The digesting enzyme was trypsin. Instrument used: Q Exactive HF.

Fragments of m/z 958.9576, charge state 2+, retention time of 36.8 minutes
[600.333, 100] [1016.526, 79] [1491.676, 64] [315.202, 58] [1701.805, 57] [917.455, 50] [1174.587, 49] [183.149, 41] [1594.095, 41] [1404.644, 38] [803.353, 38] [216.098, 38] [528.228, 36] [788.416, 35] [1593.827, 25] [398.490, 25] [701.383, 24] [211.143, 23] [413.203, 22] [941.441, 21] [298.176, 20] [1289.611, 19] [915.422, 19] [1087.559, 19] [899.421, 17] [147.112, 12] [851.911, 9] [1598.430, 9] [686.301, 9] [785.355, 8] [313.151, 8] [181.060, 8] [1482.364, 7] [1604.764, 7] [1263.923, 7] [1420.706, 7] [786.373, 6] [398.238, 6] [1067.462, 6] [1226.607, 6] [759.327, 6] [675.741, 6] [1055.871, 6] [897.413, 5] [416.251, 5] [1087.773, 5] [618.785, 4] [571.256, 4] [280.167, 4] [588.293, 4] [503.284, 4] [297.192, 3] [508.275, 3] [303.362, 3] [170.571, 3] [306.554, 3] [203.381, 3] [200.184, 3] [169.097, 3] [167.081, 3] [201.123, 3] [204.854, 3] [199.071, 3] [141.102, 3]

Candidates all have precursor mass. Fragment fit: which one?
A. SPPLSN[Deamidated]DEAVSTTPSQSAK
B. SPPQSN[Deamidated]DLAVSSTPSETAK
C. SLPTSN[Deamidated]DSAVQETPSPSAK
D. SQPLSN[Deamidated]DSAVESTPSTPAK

Answer: D

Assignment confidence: very strong
Annotated peaks: y6 600.33 | y10 1016.53 | y15 1491.68 | y3 315.20 | y17 1701.81 | y9 917.46 | y12 1174.59 | internal PL-CO 183.15 | y14 1404.64 | b2 216.10 | internal PLSN[Deamidated]D 528.23 | y8 788.42 | y7 701.38 | internal PL 211.14 | internal PLSN[Deamidated] 413.20 | y3-NH3 298.18 | y13 1289.61 | y11 1087.56 | y1 147.11 | b3 313.15 | y16 1604.76 | y4-H2O 398.24 | y4 416.25 | y5 503.28 | y3-H2O 297.19 | internal PA 169.10 | y2-NH3 201.12 | b2-NH3 199.07 | internal PA-CO 141.10